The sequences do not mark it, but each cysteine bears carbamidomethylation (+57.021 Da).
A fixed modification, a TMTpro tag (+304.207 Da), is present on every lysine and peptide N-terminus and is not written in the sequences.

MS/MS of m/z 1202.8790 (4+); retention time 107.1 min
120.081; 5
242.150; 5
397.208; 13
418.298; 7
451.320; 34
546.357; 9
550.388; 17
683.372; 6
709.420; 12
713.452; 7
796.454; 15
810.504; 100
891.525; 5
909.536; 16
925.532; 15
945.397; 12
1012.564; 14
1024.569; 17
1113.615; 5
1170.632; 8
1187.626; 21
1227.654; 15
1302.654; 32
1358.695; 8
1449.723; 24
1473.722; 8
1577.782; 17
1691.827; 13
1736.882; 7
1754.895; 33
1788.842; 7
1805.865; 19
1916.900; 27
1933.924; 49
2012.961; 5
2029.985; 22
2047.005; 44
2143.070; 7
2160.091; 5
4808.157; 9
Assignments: y1 = 451.320, y2 = 550.388, y3 = 713.452, y4 = 810.504, y5 = 925.532, y6 = 1012.564, y7 = 1113.615, y8 = 1170.632, y9 = 1227.654, y10 = 1358.695, y11 = 1473.722, y14 = 1754.895, b1 = 418.298, b2 = 546.357, b3 = 709.420, b4 = 796.454, b5 = 909.536, b6 = 1024.569, b7 = 1187.626, b8 = 1302.654, b9 = 1449.723, b10 = 1577.782, b11 = 1691.827, b12 = 1805.865, b13 = 1933.924, b14 = 2047.005, b15 = 2160.091, y14-H2O = 1736.882, b5-H2O = 891.525, b12-NH3 = 1788.842, b13-NH3 = 1916.900, b14-NH3 = 2029.985, b15-NH3 = 2143.070, int. QL = 242.150, int. PALD = 397.208, Imm-F = 120.081
Candidate: LQYSLDYDFQNNQLLVGIIQAAELPALDMGGTSDPYVK
Estimated probability: 99%
Modified residues: only the fixed ones | Chemical formula: C205[13C]14H341N47[15N]4O67S | Mass error: -1.0 ppm | Matched intensity: 95% | Cleavages seen: 27 of 37 | Protein match: Synaptotagmin-1 (Syt1, P21707) | Protein's organism: Rattus norvegicus | Stretches of unproven order: V16-L24, P25-L27

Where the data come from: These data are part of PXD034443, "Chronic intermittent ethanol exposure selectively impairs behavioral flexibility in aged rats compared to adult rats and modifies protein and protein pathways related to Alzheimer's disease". The biological material was derived from Rattus norvegicus. Recorded for this sample: material: hippocampus; time: aged (70 weeks old at start); tmt mix: ethanol gavage and water gavage rats; fraction: 9. The peptides come from proteins digested with trypsin. The mass spectrometer was Q Exactive HF.